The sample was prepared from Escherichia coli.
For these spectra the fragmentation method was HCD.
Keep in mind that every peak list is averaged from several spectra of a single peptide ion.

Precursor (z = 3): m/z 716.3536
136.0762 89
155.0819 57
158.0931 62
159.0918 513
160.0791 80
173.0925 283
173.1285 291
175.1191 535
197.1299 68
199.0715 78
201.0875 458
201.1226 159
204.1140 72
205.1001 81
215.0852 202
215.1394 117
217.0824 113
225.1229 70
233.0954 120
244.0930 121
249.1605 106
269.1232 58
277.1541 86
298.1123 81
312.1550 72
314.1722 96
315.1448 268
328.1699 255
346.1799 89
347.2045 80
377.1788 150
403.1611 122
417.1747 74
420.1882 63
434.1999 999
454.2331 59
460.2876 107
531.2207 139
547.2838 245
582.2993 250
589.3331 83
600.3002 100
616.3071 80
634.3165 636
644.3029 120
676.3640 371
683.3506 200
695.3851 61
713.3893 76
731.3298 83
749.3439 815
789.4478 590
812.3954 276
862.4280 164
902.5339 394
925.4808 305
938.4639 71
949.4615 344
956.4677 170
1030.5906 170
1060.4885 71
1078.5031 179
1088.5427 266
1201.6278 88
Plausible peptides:
- AELGTQLNELESLDSLGSDR 99%
Protein match: Flagellar hook-associated protein 3 (flgL, P29744)
Location: 248-267
Residues whose order the peaks leave open: A1-E2, G4-Q6, N8-E9, S18-D19
Peak assignments:
136.0762 89 unassigned
155.0819 57 unassigned
158.0931 62 y1-NH3
159.0918 513 unassigned
160.0791 80 unassigned
173.0925 283 a2
173.1285 291 internal SL-CO
175.1191 535 y1
197.1299 68 unassigned
199.0715 78 internal ES-H2O
201.0875 458 b2
201.1226 159 internal SL
204.1140 72 unassigned
205.1001 81 unassigned
215.0852 202 unassigned
215.1394 117 unassigned
217.0824 113 internal ES
225.1229 70 unassigned
233.0954 120 unassigned
244.0930 121 internal NE
249.1605 106 unassigned
269.1232 58 unassigned
277.1541 86 unassigned
298.1123 81 unassigned
312.1550 72 unassigned
314.1722 96 b3
315.1448 268 unassigned
328.1699 255 unassigned
346.1799 89 unassigned
347.2045 80 unassigned
377.1788 150 y3
403.1611 122 unassigned
417.1747 74 y4-NH3
420.1882 63 unassigned
434.1999 999 y4
454.2331 59 b5-H2O
460.2876 107 unassigned
531.2207 139 unassigned
547.2838 245 y5
582.2993 250 unassigned
589.3331 83 unassigned
600.3002 100 b6
616.3071 80 y6-H2O
634.3165 636 y6
644.3029 120 unassigned
676.3640 371 unassigned
683.3506 200 unassigned
695.3851 61 unassigned
713.3893 76 b7
731.3298 83 y7-H2O
749.3439 815 y7
789.4478 590 unassigned
812.3954 276 unassigned
862.4280 164 y8
902.5339 394 unassigned
925.4808 305 unassigned
938.4639 71 b9-H2O
949.4615 344 y9
956.4677 170 b9
1030.5906 170 unassigned
1060.4885 71 y10-H2O
1078.5031 179 y10
1088.5427 266 unassigned
1201.6278 88 unassigned